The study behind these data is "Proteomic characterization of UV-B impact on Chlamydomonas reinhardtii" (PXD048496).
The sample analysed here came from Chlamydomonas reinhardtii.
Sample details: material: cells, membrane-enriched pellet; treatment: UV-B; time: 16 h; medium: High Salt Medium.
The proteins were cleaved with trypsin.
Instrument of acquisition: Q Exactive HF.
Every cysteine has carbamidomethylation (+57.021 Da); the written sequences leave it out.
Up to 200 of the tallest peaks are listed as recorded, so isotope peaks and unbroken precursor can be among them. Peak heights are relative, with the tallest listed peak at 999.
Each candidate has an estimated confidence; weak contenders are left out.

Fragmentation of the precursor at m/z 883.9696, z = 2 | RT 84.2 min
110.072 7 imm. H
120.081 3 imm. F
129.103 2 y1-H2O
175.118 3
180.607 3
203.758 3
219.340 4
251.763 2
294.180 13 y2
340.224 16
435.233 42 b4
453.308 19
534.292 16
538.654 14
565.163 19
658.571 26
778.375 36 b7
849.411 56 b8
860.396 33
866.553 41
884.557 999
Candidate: [Formyl]-GVLHVEDAPLVSIDFK (outside chance, 25%)
Observed mass: 1765.925 Da